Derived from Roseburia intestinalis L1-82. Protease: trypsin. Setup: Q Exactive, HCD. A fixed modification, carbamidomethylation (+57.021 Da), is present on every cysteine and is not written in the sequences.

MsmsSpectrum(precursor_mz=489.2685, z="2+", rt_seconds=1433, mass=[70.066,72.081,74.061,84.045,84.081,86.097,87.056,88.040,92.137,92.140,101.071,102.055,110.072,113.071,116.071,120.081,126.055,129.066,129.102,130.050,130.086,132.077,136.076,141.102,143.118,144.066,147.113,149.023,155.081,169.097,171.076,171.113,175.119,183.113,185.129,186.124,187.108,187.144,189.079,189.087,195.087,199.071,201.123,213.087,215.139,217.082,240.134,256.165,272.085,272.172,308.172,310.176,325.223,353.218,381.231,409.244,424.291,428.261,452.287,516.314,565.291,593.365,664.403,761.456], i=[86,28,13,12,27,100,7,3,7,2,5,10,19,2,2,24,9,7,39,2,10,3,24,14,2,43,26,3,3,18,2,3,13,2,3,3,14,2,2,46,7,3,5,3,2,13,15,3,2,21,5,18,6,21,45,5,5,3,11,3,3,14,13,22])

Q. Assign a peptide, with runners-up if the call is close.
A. DTPAALVYK
P(correct): 0.99
Competing matches: -

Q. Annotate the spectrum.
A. 70.066 is Imm-P, 72.081 is Imm-V, 74.061 is Imm-T, 84.081 is Imm-K-NH3, 86.097 is Imm-L/I, 88.040 is a1, 129.102 is y1-H2O, 130.086 is y1-NH3, 136.076 is Imm-Y, 141.102 is internal PA-CO, 147.113 is y1, 169.097 is internal PA, 185.129 is internal AL, 189.087 is a2, 199.071 is b2-H2O, 217.082 is b2, 240.134 is internal PAA, 256.165 is internal AAL, 310.176 is y2, 353.218 is internal PAAL, 381.231 is y7(2+), 409.244 is y3, 452.287 is internal PAALV, 593.365 is y5, 664.403 is y6, 761.456 is y7

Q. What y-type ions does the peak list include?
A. y1, y2, y3, y5, y6 and y7.

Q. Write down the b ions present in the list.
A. b2.

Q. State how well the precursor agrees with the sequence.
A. The error is -0.5 ppm relative to the theoretical m/z of 489.2687.